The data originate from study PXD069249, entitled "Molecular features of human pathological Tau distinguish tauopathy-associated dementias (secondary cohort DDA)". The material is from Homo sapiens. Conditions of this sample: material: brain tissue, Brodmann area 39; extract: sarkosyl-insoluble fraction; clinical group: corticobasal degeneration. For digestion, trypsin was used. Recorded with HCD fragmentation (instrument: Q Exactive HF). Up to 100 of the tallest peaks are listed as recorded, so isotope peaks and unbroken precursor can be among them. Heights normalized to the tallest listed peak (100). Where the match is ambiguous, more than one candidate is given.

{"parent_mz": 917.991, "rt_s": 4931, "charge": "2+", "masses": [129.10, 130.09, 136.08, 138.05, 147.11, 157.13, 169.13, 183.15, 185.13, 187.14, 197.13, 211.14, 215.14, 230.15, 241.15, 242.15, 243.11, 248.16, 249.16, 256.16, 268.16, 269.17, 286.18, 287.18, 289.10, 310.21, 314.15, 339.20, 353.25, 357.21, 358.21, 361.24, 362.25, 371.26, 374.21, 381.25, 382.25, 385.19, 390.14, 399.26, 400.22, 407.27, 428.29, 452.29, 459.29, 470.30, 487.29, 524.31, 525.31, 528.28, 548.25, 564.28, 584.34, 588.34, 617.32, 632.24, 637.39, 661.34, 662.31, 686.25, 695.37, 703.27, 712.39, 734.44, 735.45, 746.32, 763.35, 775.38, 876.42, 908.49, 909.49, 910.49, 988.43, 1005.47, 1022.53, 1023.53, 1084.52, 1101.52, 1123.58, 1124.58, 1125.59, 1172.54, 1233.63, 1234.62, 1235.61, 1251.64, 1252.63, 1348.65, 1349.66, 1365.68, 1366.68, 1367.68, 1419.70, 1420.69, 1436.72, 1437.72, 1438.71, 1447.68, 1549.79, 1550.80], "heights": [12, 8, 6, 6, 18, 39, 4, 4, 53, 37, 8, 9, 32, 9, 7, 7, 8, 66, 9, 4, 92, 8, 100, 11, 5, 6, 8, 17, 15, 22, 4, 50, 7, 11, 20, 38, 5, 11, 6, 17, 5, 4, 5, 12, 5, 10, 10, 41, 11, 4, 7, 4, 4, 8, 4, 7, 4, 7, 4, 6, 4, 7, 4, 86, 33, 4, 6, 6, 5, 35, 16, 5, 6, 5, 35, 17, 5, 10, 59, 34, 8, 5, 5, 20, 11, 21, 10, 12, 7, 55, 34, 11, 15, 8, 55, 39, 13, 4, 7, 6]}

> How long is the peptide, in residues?
16 amino acid residues.

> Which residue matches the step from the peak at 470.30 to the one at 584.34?
Gap: 114.04 | Match: asparagine (N) | Residue mass: 114.04

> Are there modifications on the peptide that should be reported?
Yes, report propionamide on C10.

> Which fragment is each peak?
147.11 → y1
248.16 → y2
361.24 → y3
524.31 → y4
637.39 → y5
734.44 → y6
908.49 → y7
1022.53 → y8
1123.58 → y9
1251.64 → y10
1365.68 → y11
1436.72 → y12
1549.79 → y13
185.13 → b2
286.18 → b3
399.26 → b4
470.30 → b5
584.34 → b6
712.39 → b7
1101.52 → b10
129.10 → y1-H2O
130.09 → y1-NH3
230.15 → y2-H2O
1233.63 → y10-H2O
1234.62 → y10-NH3
617.32 → y10-H2O(2+)
1348.65 → y11-NH3
1419.70 → y12-NH3
268.16 → b3-H2O
381.25 → b4-H2O
452.29 → b5-H2O
695.37 → b7-NH3
157.13 → a2
371.26 → a4
183.15 → int(PL-CO)
187.14 → int(IT-CO)
197.13 → int(IT-H2O)
211.14 → int(PL)
215.14 → int(IT)
243.11 → int(NQ)
289.10 → int(NC[Propionamide])
314.15 → int(ANQ)
374.21 → int(PLY)
385.19 → int(C[Propionamide]PL)
390.14 → int(TNC[Propionamide])
400.22 → int(TIAN)
487.29 → int(PLYI)
548.25 → int(C[Propionamide]PLY)
588.34 → int(PLYIT)
136.08 → Imm-Y
249.16 → y2 iso1
269.17 → b3-H2O iso1
287.18 → b3 iso1
362.25 → y3 iso1
382.25 → b4-H2O iso1
525.31 → y4 iso1
735.45 → y6 iso1
909.49 → y7 iso1
910.49 → y7 iso2
1023.53 → y8 iso1
1124.58 → y9 iso1
1125.59 → y9 iso2
1235.61 → y10-NH3 iso1
1252.63 → y10 iso1
1349.66 → y11-NH3 iso1
1366.68 → y11 iso1
1367.68 → y11 iso2
1420.69 → y12-NH3 iso1
1437.72 → y12 iso1
1550.80 → y13 iso1

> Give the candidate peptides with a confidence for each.
AITIANQTNC[Propionamide]PLYITK
Confidence in the match: very strong, 99%
Competing matches: n/a

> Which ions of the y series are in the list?
y1, y2, y3, y4, y5, y6, y7, y8, y9, y10, y11, y12 and y13.

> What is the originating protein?
Dihydropyrimidinase-related protein 2 (DPYSL2, Q16555), residues 239 to 254.

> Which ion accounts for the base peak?
What appears at m/z 286.18 is b3, namely the first 3 residues (AIT), charge 1+.

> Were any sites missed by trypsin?
None were missed.